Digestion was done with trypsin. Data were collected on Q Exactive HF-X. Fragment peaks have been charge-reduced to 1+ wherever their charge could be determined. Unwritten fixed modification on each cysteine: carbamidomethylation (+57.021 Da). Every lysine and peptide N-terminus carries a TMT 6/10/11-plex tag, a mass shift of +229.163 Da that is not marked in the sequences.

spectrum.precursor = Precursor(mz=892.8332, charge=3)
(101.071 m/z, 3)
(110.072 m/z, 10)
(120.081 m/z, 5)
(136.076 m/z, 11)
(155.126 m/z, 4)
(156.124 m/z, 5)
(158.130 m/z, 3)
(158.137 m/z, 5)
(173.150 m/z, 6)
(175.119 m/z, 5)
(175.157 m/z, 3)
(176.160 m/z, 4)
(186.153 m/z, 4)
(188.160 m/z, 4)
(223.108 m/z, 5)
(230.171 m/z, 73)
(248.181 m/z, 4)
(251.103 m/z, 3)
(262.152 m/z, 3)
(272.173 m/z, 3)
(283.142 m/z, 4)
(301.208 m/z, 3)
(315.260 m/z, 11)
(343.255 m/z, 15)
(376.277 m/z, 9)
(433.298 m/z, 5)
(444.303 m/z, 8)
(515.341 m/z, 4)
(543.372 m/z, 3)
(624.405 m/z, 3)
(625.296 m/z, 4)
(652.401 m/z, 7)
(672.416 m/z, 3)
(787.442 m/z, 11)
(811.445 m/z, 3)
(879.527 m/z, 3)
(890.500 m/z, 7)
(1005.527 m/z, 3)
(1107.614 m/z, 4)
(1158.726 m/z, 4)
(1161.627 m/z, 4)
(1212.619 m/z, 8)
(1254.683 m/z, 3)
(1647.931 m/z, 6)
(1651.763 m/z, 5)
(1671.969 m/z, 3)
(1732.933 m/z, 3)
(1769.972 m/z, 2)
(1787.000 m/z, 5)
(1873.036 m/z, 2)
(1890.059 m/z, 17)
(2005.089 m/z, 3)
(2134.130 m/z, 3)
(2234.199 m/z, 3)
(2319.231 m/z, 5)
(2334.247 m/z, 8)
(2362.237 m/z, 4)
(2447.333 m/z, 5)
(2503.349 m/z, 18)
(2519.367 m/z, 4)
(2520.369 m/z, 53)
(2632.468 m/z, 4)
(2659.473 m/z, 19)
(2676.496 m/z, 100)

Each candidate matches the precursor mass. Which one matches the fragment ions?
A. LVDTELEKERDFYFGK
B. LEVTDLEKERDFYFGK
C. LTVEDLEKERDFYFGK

C.

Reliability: 0.99
Peak assignments: 2676.50 (precursor), 230.17 (intact tag), 1890.06 (y11), 343.26 (b1), 787.44 (b5), 136.08 (immonium Y), 315.26 (a1), 376.28 (y1), 2334.25 (y15), 444.30 (b2), 890.50 (y5), 1647.93 (y9), 120.08 (immonium F), 433.30 (y2), 1787.00 (b11), 1161.63 (y7), 2005.09 (y12), 672.42 (b4), 1671.97 (b10), 543.37 (b3), 2134.13 (y13), 1005.53 (y6), 1873.04 (y11-NH3), 1769.97 (b11-NH3)